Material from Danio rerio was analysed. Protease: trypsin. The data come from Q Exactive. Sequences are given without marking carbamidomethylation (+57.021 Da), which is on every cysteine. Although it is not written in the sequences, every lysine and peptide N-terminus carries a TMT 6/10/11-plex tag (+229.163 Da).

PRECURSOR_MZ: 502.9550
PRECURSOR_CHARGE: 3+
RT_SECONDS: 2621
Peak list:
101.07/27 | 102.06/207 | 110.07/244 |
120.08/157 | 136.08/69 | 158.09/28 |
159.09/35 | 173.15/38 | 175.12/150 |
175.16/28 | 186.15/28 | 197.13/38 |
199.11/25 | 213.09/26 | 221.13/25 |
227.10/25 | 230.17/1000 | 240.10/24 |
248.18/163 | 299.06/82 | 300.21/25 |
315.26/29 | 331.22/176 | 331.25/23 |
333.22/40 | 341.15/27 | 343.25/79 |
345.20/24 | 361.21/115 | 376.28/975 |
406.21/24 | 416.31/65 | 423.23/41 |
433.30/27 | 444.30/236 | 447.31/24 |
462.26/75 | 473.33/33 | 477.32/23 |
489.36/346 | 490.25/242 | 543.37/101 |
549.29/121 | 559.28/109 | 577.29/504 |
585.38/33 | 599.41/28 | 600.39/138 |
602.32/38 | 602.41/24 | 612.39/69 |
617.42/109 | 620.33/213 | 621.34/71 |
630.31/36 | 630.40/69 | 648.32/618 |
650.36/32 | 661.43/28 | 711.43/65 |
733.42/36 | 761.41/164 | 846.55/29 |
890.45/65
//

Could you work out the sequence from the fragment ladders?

Precursor m/z = 502.9550, charge = 3+, neutral mass = 1505.843 Da.

Start at 19.018 (water plus a proton) and follow the y series from the C-terminus:
y1 376.28: +357.26 = K(+229.16)
y2 489.36: +113.08 = L/I
y3 617.42: +128.06 = Q
Last y -> MH+ (whole peptide): 889.43 = unidentified residues

The b series goes from the N-terminus, and its starting value is a proton (1.007):
b1 361.21: +360.20 = M with the terminal +229.16
b2 490.25: +129.04 = E
b3 577.29: +87.04 = S
b4 648.32: +71.03 = A
b5 761.41: +113.09 = L/I
b6 890.45: +129.04 = E
Beyond the last b ion, up to the whole peptide (MH+, less water): 598.39 = unidentified residues

The assignment is MESALEQIK, and calculation gives its mass as 1505.853 Da. Caveat: nothing in these steps tells L from I.

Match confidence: 99%
Fragment matches: 230.17 -> whole tag, 376.28 -> y1, 648.32 -> b4, 577.29 -> b3, 489.36 -> y2, 490.25 -> b2, 620.33 -> a4, 102.06 -> imm(E), 761.41 -> b5, 600.39 -> y3-17, 549.29 -> a3, 361.21 -> b1, 559.28 -> b3-18, 617.42 -> y3, 462.26 -> a2, 890.45 -> b6, 333.22 -> a1, 630.31 -> b4-18, 733.42 -> a5, 599.41 -> y3-18, 101.07 -> imm(Q)